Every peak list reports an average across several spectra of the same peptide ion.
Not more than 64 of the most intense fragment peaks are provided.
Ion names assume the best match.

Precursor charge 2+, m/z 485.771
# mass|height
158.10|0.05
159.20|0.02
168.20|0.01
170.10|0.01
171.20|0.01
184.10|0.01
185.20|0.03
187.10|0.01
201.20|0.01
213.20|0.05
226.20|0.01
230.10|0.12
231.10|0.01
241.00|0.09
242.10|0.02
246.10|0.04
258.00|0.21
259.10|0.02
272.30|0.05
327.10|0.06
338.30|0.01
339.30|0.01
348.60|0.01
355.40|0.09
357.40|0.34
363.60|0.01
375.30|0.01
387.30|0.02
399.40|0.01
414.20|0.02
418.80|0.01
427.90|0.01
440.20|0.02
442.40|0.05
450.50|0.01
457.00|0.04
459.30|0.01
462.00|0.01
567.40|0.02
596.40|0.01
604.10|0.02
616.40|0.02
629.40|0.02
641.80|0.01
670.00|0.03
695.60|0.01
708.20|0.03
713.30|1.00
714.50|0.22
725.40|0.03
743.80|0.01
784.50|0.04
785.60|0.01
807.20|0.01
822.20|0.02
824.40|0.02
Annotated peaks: {"y6": 713.30, "y6 2+": 357.40, "b2": 258.00, "a2": 230.10, "b3": 355.40, "a3": 327.10, "y7": 784.50, "y2": 246.10, "b6": 725.40, "y7 iso1": 785.60}
Peptide matches:
1) WAPQLEVK, probability 99%
PTMs: none
Molecular formula: C46H71N11O12
Calculated monoisotopic mass: 969.5284 Da
Matched intensity: 63%
Backbone bonds with an ion: 4 of 7
Protein match: Probable glutamine--tRNA ligase (qrs1, Q9Y7Y8)
Order taken from the database: Q4-E6, V7-K8

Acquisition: The sample originates from Schizosaccharomyces pombe. The fragments were produced by CID. Expect fragment mass errors of up to 0.5 m/z.